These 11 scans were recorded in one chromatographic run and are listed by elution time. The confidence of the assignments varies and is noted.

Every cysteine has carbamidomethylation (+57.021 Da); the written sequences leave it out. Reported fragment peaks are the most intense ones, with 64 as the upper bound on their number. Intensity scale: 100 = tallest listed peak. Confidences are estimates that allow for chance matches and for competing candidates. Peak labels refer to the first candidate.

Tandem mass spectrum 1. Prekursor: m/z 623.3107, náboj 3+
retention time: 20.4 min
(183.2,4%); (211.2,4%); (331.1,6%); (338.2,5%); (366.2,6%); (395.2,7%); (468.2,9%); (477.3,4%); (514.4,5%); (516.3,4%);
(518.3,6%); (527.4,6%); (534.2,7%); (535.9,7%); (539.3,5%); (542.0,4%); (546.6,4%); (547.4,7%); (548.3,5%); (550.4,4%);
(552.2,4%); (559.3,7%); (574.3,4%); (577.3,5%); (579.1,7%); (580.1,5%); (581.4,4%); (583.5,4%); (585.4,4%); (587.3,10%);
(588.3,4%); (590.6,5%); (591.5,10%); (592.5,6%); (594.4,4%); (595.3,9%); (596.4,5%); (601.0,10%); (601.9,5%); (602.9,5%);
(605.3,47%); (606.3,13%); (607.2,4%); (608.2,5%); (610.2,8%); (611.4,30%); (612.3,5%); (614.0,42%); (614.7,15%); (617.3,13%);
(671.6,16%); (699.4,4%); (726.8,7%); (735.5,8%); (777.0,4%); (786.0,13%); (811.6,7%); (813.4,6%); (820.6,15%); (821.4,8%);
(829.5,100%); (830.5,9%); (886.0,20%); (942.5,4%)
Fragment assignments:
| m/z | ion |
|---|---|
| 183.2 | a2 |
| 211.2 | b2 |
| 331.1 | y3 |
| 468.2 | y4 |
| 535.9 | y9²⁺ |
| 539.3 | y5 |
| 617.3 | precursor-H2O³⁺ |
| 671.6 | y12²⁺ |
| 699.4 | y6 |
| 735.5 | y13²⁺ |
| 786.0 | y14²⁺ |
| 813.4 | y7 |
| 820.6 | y15-H2O²⁺ |
| 829.5 | y15²⁺ |
| 886.0 | y16²⁺ |
| 942.5 | y8 |
First choice: PLSTQTGIQENCAHGVR
Reliability: highly likely, 90%
Calculated monoisotopic mass: 1866.9006 Da

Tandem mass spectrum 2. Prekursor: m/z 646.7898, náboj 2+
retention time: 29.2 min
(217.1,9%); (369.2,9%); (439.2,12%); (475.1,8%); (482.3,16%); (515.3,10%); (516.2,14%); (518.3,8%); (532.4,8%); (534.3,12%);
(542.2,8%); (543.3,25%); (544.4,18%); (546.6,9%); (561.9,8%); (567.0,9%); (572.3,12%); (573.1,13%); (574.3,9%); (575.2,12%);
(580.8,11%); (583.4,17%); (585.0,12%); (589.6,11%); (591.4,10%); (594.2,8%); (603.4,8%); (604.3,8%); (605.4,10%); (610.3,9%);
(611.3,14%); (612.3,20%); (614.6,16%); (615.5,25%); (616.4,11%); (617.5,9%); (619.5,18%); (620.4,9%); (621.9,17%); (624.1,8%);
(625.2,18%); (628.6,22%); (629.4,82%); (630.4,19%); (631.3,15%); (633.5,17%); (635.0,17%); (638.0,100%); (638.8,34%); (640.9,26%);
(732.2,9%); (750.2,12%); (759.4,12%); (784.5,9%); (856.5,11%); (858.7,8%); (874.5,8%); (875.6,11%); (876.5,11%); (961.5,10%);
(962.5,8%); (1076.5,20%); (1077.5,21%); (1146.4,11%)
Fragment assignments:
| m/z | ion |
|---|---|
| 217.1 | b2 |
| 516.2 | b5-H2O |
| 534.3 | b5 |
| 543.3 | y4 |
| 638.0 | precursor-H2O²⁺ |
| 732.2 | b7-H2O |
| 750.2 | b7 |
| 759.4 | y6 |
| 874.5 | y7 |
| 961.5 | y8 |
| 1076.5 | y9 |
| 1146.4 | b10 |
First choice: SEDSDSEPLWK
Reliability: highly likely, 90%
Calculated monoisotopic mass: 1291.5568 Da

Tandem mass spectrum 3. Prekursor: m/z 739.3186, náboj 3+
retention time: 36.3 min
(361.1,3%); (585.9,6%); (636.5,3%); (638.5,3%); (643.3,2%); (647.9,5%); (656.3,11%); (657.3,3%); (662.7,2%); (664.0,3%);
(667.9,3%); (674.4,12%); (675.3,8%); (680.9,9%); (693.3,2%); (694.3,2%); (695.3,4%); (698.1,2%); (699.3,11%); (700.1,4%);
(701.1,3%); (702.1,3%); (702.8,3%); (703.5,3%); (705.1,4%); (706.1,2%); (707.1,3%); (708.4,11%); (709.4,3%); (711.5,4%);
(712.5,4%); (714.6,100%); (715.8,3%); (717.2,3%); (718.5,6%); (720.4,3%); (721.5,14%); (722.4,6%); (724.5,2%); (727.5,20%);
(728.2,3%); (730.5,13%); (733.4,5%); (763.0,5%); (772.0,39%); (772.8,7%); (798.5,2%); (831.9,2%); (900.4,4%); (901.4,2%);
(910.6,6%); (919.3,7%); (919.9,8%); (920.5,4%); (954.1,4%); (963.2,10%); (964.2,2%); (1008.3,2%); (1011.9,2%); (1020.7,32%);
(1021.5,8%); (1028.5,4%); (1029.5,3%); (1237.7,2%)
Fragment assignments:
| m/z | ion |
|---|---|
| 647.9 | b11²⁺ |
| 656.3 | y7-H2O |
| 657.3 | y7-H2O 13C |
| 674.4 | y7 |
| 680.9 | b18³⁺ |
| 714.6 | b19³⁺ |
| 721.5 | b12²⁺ |
| 772.0 | b13²⁺ |
| 798.5 | b7 |
| 919.9 | b16²⁺ |
| 963.2 | b17²⁺ |
| 1020.7 | b18²⁺ |
| 1028.5 | b9 |
| 1029.5 | b9 13C |
First choice: LGDIHFDDDEHFTPPTSDTG
Reliability: highly likely, 90%
Calculated monoisotopic mass: 2214.9342 Da

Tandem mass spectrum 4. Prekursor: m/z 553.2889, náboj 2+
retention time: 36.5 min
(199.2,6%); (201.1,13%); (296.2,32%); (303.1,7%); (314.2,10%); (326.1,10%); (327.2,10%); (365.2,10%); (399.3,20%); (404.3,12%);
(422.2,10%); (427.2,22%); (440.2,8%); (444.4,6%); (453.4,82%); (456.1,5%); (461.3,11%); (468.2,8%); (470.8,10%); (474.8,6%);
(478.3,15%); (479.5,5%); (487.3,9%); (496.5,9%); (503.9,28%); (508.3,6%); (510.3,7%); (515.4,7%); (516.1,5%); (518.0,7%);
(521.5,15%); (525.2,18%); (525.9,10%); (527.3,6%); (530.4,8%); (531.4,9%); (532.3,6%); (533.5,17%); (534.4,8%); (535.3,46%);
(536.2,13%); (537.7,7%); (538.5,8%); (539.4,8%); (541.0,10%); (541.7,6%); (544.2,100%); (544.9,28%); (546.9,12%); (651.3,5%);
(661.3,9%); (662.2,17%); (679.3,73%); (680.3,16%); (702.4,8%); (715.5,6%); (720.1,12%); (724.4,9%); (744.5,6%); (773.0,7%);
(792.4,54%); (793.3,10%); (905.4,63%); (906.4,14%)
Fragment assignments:
| m/z | ion |
|---|---|
| 201.1 | b2 |
| 296.2 | b3-H2O |
| 303.1 | y2 |
| 314.2 | b3 |
| 399.3 | a4 |
| 404.3 | y3 |
| 427.2 | b4 |
| 453.4 | y7²⁺ |
| 503.9 | y8²⁺ |
| 527.3 | a5 |
| 544.2 | precursor-H2O²⁺ |
| 661.3 | y5-H2O |
| 662.2 | y5-NH3 |
| 679.3 | y5 |
| 680.3 | y5 13C |
| 702.4 | b6 |
| 792.4 | y6 |
| 793.3 | y6 13C |
| 905.4 | y7 |
| 906.4 | y7 13C |
First choice: VTLIQM(+15.99)THF
Reliability: almost certain, 99%
Calculated monoisotopic mass: 1104.5638 Da

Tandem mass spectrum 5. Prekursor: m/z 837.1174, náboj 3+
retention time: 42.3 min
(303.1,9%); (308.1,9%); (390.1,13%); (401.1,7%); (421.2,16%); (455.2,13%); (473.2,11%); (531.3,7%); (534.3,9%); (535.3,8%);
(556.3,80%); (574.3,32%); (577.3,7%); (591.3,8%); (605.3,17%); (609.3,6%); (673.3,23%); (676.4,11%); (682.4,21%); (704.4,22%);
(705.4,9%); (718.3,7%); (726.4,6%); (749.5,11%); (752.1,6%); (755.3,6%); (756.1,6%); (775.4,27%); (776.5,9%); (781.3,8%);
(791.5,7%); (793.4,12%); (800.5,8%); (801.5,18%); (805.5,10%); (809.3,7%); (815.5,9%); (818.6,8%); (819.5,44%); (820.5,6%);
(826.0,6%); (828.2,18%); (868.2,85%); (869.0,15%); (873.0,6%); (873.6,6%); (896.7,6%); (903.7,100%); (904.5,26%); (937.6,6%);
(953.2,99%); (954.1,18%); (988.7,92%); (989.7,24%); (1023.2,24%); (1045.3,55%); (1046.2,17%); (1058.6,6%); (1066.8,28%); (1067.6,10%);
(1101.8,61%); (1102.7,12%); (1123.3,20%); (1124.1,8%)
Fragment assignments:
| m/z | ion |
|---|---|
| 308.1 | b2 |
| 421.2 | b3 |
| 534.3 | b4 |
| 605.3 | b5 |
| 704.4 | b6 |
| 705.4 | b6 13C |
| 718.3 | y7 |
| 726.4 | b14²⁺ |
| 755.3 | y14²⁺ |
| 775.4 | b7 |
| 776.5 | b7 13C |
| 800.5 | y8-NH3 |
| 819.5 | y16²⁺ |
| 868.2 | y17²⁺ |
| 896.7 | b17²⁺ |
| 903.7 | y18²⁺ |
| 953.2 | y19²⁺ |
| 988.7 | y20²⁺ |
| 1045.3 | y21²⁺ |
| 1058.6 | y10 |
| 1101.8 | y22²⁺ |
First choice: FCLLAVAPGAHSQVQLVQSGAEVK
Reliability: highly likely, 90%
Calculated monoisotopic mass: 2508.3159 Da

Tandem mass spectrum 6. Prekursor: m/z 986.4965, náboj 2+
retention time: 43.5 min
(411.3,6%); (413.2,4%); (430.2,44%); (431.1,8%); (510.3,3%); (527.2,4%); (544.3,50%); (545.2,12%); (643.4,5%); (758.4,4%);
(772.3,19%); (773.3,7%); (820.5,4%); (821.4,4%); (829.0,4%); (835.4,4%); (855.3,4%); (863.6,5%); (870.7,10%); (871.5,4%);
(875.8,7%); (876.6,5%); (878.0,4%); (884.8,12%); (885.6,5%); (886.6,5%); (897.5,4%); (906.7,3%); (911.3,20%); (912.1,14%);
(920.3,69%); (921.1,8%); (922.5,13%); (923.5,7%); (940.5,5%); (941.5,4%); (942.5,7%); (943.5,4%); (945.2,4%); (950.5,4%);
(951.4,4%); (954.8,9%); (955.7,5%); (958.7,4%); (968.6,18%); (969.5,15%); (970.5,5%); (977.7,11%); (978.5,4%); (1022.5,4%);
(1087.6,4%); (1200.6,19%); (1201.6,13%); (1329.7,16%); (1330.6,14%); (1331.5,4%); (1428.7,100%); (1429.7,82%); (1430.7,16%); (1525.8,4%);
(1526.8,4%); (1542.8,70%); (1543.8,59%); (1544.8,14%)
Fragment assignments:
| m/z | ion |
|---|---|
| 413.2 | y4-NH3 |
| 430.2 | y4 |
| 431.1 | y4 13C |
| 527.2 | y5-NH3 |
| 544.3 | y5 |
| 545.2 | y5 13C |
| 643.4 | y6 |
| 772.3 | y7 |
| 773.3 | y7 13C |
| 886.6 | y15²⁺ |
| 920.3 | b16²⁺ |
| 922.5 | b8-H2O |
| 940.5 | b8 |
| 977.7 | precursor-H2O²⁺ |
| 1087.6 | b9 |
| 1200.6 | b10 |
| 1201.6 | b10 13C |
| 1329.7 | b11 |
| 1330.6 | b11 13C |
| 1428.7 | b12 |
| 1429.7 | b12 13C |
| 1525.8 | b13-NH3 |
| 1526.8 | b13-NH3 13C |
| 1542.8 | b13 |
| 1543.8 | b13 13C |
First choice: VTLIQM(+15.99)THFLEVNPQAD
Reliability: almost certain, 99%
Calculated monoisotopic mass: 1970.9772 Da

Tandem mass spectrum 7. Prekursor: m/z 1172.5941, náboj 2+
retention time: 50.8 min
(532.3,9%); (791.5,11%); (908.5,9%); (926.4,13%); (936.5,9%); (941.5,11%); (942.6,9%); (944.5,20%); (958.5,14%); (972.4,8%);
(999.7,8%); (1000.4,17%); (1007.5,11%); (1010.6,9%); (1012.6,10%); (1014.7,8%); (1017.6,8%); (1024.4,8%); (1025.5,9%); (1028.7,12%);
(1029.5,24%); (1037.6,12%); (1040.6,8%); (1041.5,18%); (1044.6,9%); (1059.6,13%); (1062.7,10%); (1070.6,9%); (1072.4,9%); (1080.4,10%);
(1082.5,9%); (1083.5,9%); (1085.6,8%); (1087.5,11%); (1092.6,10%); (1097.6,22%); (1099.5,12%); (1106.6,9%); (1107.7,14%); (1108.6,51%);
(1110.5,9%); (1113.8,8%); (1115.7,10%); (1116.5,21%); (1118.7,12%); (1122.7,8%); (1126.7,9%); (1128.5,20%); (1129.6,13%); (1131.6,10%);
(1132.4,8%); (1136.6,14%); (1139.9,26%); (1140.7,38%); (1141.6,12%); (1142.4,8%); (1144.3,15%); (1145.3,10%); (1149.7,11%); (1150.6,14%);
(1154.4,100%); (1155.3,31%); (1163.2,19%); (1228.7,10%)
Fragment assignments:
| m/z | ion |
|---|---|
| 532.3 | y4 |
| 941.5 | y8-NH3 |
| 958.5 | y8 |
| 1000.4 | a9 |
| 1010.6 | b9-H2O |
| 1028.7 | b9 |
| 1029.5 | y9 |
| 1116.5 | y10 |
| 1228.7 | b11 |
First choice: LQSSLQELEEASANQIADLER
Reliability: more likely than not, 80%

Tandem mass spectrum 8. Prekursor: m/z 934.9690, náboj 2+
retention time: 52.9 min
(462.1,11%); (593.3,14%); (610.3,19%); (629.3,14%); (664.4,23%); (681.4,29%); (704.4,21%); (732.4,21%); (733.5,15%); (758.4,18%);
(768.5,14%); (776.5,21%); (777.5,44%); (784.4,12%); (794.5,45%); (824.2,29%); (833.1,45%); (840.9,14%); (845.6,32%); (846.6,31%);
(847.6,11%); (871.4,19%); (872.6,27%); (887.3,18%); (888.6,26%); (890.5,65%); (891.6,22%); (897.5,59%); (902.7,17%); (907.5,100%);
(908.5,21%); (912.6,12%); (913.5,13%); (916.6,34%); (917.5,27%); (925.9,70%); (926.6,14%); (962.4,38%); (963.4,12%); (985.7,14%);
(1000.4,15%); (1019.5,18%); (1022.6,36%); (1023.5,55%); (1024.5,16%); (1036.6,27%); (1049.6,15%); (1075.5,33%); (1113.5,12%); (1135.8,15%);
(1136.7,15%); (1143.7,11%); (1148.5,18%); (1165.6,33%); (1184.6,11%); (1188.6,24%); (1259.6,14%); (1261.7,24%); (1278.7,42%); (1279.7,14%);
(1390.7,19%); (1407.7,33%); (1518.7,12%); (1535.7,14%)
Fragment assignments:
| m/z | ion |
|---|---|
| 462.1 | y4 |
| 593.3 | b5-NH3 |
| 610.3 | b5 |
| 664.4 | b6-NH3 |
| 681.4 | b6 |
| 704.4 | y6 or b12²⁺ |
| 776.5 | b7-H2O |
| 777.5 | b7-NH3 |
| 794.5 | b7 |
| 833.1 | b14²⁺ |
| 890.5 | b8-NH3 |
| 891.6 | b8-NH3 13C |
| 897.5 | b15²⁺ |
| 907.5 | b8 |
| 908.5 | b8 13C |
| 925.9 | precursor-H2O²⁺ |
| 962.4 | y8 |
| 963.4 | y8 13C |
| 1019.5 | b9-NH3 |
| 1036.6 | b9 |
| 1075.5 | y9 |
| 1148.5 | b10-NH3 |
| 1165.6 | b10 |
| 1188.6 | y10 |
| 1259.6 | y11 |
| 1261.7 | b11-NH3 |
| 1278.7 | b11 |
| 1279.7 | b11 13C |
| 1390.7 | b12-NH3 |
| 1407.7 | b12 |
| 1518.7 | b13-NH3 |
| 1535.7 | b13 |
First choice: QRDPLALIEELEQEEG
Reliability: almost certain, 99%
Calculated monoisotopic mass: 1867.9163 Da

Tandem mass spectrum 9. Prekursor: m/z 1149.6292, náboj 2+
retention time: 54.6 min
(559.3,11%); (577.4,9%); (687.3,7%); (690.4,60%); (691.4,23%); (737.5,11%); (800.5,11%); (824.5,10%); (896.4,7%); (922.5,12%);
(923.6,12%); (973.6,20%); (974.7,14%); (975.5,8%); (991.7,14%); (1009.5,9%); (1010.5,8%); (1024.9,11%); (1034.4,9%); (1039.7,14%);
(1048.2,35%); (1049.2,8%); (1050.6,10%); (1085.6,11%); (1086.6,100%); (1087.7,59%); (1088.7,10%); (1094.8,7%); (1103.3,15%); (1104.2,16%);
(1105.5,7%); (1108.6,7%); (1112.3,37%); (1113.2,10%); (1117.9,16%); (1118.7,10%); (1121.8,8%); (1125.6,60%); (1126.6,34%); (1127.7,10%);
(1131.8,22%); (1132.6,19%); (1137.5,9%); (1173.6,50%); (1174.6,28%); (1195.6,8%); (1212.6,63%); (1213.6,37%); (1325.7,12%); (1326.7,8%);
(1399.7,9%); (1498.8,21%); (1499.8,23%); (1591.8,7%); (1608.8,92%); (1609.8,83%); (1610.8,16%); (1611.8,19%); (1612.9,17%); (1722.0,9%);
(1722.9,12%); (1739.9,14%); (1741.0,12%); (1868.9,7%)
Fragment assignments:
| m/z | ion |
|---|---|
| 559.3 | y5 or b5-H2O |
| 577.4 | b5 |
| 687.3 | y6 |
| 690.4 | b6 |
| 691.4 | b6 13C |
| 800.5 | y7 |
| 973.6 | b8 |
| 974.7 | b8 13C |
| 991.7 | b17²⁺ |
| 1048.2 | b18²⁺ |
| 1086.6 | b9 |
| 1087.7 | b9 13C |
| 1108.6 | y10-NH3 |
| 1112.3 | b19²⁺ |
| 1125.6 | y10 |
| 1126.6 | y10 13C |
| 1173.6 | b10 |
| 1174.6 | b10 13C |
| 1195.6 | y11-NH3 |
| 1212.6 | y11 |
| 1213.6 | y11 13C |
| 1325.7 | y12 |
| 1326.7 | y12 13C |
| 1399.7 | b12 |
| 1498.8 | b13 |
| 1499.8 | b13 13C |
| 1591.8 | y14-NH3 |
| 1608.8 | y14 |
| 1609.8 | y14 13C |
| 1611.8 | b14 |
| 1612.9 | b14 13C |
| 1722.0 | y15 or b15-H2O |
| 1722.9 | b15-NH3 |
| 1739.9 | b15 |
| 1741.0 | b15 13C |
First choice: YSVKVLPWLSPEVLQQNLQG
Reliability: almost certain, 99%
Calculated monoisotopic mass: 2297.2420 Da

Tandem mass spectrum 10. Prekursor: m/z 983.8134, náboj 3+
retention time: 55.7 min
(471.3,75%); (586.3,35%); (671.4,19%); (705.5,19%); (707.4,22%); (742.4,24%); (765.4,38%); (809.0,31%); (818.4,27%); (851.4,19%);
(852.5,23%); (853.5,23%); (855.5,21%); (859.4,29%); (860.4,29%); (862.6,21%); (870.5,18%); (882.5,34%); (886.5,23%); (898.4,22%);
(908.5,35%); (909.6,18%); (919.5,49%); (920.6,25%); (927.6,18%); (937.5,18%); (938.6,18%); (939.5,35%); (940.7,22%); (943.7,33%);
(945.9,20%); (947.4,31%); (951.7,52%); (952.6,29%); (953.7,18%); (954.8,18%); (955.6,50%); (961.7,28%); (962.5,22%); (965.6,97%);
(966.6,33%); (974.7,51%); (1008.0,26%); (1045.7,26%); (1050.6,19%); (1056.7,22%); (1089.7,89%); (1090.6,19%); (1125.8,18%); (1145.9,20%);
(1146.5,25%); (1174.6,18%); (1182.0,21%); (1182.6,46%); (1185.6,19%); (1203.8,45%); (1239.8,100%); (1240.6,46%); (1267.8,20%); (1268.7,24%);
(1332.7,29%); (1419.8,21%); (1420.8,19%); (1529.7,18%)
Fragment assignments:
| m/z | ion |
|---|---|
| 471.3 | y4 |
| 586.3 | y5 |
| 765.4 | y12²⁺ |
| 809.0 | y13²⁺ |
| 855.5 | b8-NH3 |
| 859.4 | y7 |
| 882.5 | y14²⁺ |
| 1045.7 | b18²⁺ |
| 1056.7 | b10 |
| 1125.8 | b19²⁺ |
| 1146.5 | y19²⁺ |
| 1174.6 | y9 |
| 1182.0 | b20²⁺ |
| 1185.6 | b11 |
| 1239.8 | b21²⁺ |
| 1332.7 | b12 |
| 1419.8 | b13 |
| 1420.8 | b13 13C |
| 1529.7 | y12 |
First choice: GLLAFRDVALEFSPEEWECLDPAQR at M+1
Reliability: highly likely, 90%
Calculated monoisotopic mass: 2947.4174 Da

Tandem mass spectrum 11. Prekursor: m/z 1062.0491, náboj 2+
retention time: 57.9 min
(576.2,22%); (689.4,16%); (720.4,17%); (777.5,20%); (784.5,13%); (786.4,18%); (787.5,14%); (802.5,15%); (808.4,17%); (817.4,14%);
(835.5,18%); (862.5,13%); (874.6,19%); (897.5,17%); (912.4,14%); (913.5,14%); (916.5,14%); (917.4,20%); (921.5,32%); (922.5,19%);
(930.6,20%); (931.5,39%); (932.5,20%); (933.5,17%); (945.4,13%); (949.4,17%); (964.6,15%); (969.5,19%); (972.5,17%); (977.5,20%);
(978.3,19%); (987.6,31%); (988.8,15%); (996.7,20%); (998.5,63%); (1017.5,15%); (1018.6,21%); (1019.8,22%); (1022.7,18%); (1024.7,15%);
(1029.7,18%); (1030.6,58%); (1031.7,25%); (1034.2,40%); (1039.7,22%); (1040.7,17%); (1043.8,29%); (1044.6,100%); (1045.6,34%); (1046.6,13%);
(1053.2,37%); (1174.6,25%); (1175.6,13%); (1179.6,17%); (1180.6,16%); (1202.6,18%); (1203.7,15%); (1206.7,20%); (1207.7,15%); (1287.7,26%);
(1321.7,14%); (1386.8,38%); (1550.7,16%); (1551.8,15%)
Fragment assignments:
| m/z | ion |
|---|---|
| 784.5 | y9-H2O |
| 802.5 | y9 |
| 808.4 | b7 |
| 897.5 | y18²⁺ |
| 917.4 | y10 |
| 921.5 | b8 |
| 922.5 | b8 13C |
| 1022.7 | b9 |
| 1030.6 | y11 |
| 1031.7 | y11 13C |
| 1053.2 | precursor-H2O²⁺ |
| 1202.6 | y13 |
| 1203.7 | y13 13C |
| 1206.7 | b11 |
| 1207.7 | b11 13C |
| 1321.7 | b12 |
| 1550.7 | b15 |
| 1551.8 | b15 13C |
First choice: ETVHDLLLTALDGGDPVLSGT
Reliability: almost certain, 99%
Calculated monoisotopic mass: 2122.0794 Da

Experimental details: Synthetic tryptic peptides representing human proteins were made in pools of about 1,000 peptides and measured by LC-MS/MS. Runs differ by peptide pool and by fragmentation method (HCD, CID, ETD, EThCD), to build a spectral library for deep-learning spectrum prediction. Synthetic tryptic peptide pools, 1 h LC gradient, Orbitrap Fusion Lumos, DDA with HCD, ion trap CID, ETD fragmentation methods. The sample: run type: standard; material: synthetic tryptic peptide pool. Fragmentation method: CID. Fragment m/z values are accurate only to about 0.5. Origin: chemical peptide synthesis.